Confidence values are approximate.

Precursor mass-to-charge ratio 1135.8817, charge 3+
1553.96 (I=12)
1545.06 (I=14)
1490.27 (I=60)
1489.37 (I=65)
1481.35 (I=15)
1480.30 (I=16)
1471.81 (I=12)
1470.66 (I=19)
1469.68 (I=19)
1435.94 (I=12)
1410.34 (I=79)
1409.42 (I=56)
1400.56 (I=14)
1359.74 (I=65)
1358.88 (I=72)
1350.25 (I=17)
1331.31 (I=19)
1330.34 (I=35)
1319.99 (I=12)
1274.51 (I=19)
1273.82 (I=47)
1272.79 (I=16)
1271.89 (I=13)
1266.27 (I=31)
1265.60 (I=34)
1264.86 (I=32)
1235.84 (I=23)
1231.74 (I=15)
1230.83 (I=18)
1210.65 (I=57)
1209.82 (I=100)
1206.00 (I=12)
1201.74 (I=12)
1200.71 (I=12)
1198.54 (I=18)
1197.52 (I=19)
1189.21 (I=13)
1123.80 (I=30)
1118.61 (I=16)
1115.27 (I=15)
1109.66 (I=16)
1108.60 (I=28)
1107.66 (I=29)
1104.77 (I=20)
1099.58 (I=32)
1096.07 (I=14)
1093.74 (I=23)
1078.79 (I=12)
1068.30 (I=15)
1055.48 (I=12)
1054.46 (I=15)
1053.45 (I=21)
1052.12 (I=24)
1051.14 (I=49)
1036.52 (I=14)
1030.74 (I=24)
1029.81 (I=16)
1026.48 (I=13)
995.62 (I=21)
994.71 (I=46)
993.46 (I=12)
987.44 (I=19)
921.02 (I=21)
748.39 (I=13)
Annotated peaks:
y6: 748.39
y18++: 921.02
b9: 987.44
y19++: 994.71
b10-H2O: 1026.48
y20++: 1051.14
y9: 1053.45
y9 isotope: 1054.46
b21++: 1104.77
y21++: 1107.66
y11: 1197.52
y23++: 1209.82
y24++: 1273.82
y25++: 1330.34
y26++: 1358.88
y27++: 1409.42
y15: 1469.68
y15 isotope: 1470.66
y28++: 1489.37
Peptide call: LADQC(+57.02)TGLQGFLIFHSFGGGTGSGFTSLLMER with an M+1 precursor (prob. 75%) / LADQ(+0.98)C(+57.02)TGLQGFLIFHSFGGGTGSGFTSLLMER (prob. 10%) / another sequence or form (prob. 15%)
Neutral mass: 3404.623 Da (M+1 peak)

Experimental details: In terms of species, the sample is from Magallana gigas. Experimental condition: material: gill mitochondria; extract: phosphoprotein-enriched mitochondrial proteins. The digest was prepared with trypsin. Fragment m/z values are accurate only to about 0.5.